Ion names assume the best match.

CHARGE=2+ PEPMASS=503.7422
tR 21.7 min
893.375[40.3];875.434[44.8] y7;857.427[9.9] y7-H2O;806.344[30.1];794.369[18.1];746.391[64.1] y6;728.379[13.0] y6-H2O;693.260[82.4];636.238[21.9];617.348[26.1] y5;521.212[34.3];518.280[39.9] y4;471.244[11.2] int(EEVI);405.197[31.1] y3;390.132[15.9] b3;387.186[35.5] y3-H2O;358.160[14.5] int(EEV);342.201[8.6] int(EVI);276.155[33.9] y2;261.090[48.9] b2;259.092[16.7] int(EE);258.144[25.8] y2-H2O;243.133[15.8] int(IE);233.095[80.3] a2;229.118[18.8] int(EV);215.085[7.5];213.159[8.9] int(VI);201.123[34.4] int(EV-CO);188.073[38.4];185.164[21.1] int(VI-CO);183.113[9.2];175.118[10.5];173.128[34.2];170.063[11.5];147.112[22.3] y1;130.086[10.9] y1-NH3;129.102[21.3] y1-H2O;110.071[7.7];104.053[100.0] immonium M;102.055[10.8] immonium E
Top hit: MEEVIEEK
Posterior probability: 0.99
Modifications: none
Formula: C42H71N9O17S
Mass error: +1.0 ppm
Intensity explained: 69%
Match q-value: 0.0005
From protein: FK506-binding protein 5-like (LOC116290839, A0A6P8HFQ2)
Precursor neutral mass: 1005.470 Da

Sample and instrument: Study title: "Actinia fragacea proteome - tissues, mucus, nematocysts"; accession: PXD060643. The sample comes from Actinia fragacea. Experimental condition: extract: SDT buffer protein extract, trypsin digest. Protease: trypsin. Spectra from Q Exactive HF, fragmentation method HCD.